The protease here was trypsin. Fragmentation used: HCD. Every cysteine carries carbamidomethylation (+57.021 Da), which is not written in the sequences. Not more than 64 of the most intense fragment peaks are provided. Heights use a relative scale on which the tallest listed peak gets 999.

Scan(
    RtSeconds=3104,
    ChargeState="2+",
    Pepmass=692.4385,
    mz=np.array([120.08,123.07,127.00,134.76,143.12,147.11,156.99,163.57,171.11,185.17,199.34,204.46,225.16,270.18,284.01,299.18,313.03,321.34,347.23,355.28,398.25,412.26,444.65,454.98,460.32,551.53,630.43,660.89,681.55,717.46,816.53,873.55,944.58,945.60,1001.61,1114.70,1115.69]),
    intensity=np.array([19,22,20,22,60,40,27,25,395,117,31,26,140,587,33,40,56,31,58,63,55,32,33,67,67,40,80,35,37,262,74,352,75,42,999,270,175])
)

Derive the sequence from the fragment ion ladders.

Neutral precursor mass: 1382.862 Da, from m/z 692.4385 at charge 2+.

Starting from water plus a proton (19.018), the y series reads from the C-terminus:
y1 147.11: +128.09 = K
y3 347.23: +200.12 = a gap (could be L/I + S, or T + V, in either order)
y4 460.32: +113.09 = L/I
y6 630.43: +170.11 = a gap (could be A + V, or G + L/I, in either order)
y7 717.46: +87.03 = S
y8 816.53: +99.07 = V
y9 873.55: +57.02 = G
y10 944.58: +71.03 = A
y11 1001.61: +57.03 = G
y12 1114.70: +113.09 = L/I
Delta mass, final y ion to intact peptide (MH+): 269.17 = a gap (could be L/I + R, in either order)

b ions, from the N-terminus, starting at a proton (1.007):
b2 171.11: +170.10 = a gap (could be A + V, or G + L/I, in either order)
b3 270.18: +99.07 = V

That gives (170.10 Da)VLGAGVS(170.11 Da)L(200.12 Da)K; these steps do not settle the rest. Mass does not tell L from I, so L stands for either.

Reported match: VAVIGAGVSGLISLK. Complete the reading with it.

The gap of 170.10 is VA, calculated 170.106.
The gap of 170.11 is GL, calculated 170.106.
The gap of 200.12 is SL, calculated 200.116.
The peptide's calculated mass is 1382.850 Da.

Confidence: secure
Fragment matches: 147.11: y1, 347.23: y3, 460.32: y4, 630.43: y6, 717.46: y7, 816.53: y8, 873.55: y9, 944.58: y10, 1001.61: y11, 1114.70: y12, 171.11: b2, 270.18: b3, 143.12: a2, 299.18: internal-IGAG